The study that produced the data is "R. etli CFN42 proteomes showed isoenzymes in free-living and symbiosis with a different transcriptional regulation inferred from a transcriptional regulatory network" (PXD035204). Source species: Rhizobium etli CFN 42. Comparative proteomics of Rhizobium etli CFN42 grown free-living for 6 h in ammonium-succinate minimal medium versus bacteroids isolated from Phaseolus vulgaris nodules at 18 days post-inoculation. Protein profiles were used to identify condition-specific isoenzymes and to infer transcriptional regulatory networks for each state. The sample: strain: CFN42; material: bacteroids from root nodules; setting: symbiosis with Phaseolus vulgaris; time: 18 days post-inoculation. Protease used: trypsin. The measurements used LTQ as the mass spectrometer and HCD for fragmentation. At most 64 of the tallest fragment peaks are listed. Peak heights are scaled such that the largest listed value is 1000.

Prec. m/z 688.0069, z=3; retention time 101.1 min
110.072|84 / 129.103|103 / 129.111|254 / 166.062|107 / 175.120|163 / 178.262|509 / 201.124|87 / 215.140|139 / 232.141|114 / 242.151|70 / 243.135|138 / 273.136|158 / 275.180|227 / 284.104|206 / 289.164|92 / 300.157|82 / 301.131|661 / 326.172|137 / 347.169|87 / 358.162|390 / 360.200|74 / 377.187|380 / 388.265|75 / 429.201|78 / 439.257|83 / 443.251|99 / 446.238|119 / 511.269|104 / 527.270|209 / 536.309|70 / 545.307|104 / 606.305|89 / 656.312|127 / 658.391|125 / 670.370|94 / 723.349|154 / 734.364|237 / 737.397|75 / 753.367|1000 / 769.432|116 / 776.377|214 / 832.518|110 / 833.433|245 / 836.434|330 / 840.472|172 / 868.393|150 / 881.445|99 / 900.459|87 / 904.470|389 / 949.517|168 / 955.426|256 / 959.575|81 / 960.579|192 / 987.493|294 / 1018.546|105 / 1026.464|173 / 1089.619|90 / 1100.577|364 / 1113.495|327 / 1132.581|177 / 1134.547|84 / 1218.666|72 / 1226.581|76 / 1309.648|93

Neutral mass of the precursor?
The calculation (m/z − 1.00728) × 3 returns 2060.999 Da.

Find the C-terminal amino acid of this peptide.
R = arginine.

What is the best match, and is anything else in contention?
{"YHPLPDLLSASDPEGASHR": 0.99}

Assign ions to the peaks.
immonium H = 110.072 | y1 = 175.120 | int(LS) = 201.124 | a2 = 273.136 | b2 = 301.131 | int(LPD) = 326.172 | y7++ = 377.187 | int(LPDL) = 439.257 | b4 = 511.269 | y5 = 527.270 | int(PLPDL) = 536.309 | y6 = 656.312 | b6 = 723.349 | y7 = 753.367 | y15++ = 776.377 | b7 = 836.434 | y8 = 868.393 | y17++ = 881.445 | b8 = 949.517 | y9 = 955.426 | b9-H2O = 1018.546 | y10 = 1026.464 | y11 = 1113.495 | y12 = 1226.581 | b12 = 1309.648

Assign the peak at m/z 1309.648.
That peak, m/z 1309.648, is b12: the first 12 residues (YHPLPDLLSASD), charge 1+.

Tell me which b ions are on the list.
b2, b4, b6, b7, b8 and b12.